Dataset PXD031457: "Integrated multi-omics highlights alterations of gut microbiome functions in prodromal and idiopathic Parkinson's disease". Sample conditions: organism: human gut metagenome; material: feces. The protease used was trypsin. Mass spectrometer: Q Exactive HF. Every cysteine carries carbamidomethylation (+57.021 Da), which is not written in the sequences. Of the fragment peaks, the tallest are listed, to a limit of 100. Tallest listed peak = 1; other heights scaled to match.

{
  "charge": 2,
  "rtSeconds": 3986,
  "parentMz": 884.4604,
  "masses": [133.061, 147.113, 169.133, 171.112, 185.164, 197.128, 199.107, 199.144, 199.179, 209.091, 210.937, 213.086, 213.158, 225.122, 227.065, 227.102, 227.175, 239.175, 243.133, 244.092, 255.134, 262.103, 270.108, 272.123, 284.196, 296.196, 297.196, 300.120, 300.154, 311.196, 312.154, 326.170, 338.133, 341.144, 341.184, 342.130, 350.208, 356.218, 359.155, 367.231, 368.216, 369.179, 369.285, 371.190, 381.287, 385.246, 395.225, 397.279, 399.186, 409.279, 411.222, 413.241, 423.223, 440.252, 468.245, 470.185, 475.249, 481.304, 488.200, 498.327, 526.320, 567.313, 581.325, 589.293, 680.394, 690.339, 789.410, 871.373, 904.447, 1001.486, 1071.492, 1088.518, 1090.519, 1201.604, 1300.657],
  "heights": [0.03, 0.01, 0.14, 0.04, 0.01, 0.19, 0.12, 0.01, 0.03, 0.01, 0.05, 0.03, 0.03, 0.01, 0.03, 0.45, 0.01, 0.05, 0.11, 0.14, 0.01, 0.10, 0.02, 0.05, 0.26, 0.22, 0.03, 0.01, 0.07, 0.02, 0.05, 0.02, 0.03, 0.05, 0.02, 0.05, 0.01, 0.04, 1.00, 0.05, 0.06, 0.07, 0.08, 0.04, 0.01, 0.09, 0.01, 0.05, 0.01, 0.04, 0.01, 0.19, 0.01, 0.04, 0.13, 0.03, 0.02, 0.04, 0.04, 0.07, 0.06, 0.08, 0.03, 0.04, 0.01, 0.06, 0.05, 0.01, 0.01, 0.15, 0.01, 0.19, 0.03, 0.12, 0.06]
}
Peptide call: VGDPVVISPDVTNEQAK
Assignment confidence: very strong
Other contenders: none
Modified residues: none
Formula: C76H126N20O28
Theoretical neutral mass: 1766.9050 Da
Precursor mass error: +0.7 ppm
Share of listed intensity explained: 20%
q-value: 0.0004
Measured neutral mass: 1766.906 Da
Fragment assignments: 147.113 (y1) | 272.123 (b3) | 341.184 (a4) | 369.179 (b4) | 440.252 (a5) | 468.245 (b5) | 475.249 (y4) | 567.313 (b6) | 589.293 (y5) | 680.394 (b7) | 690.339 (y6) | 789.410 (y7) | 904.447 (y8) | 1001.486 (y9) | 1071.492 (y10-NH3) | 1088.518 (y10) | 1201.604 (y11) | 1300.657 (y12)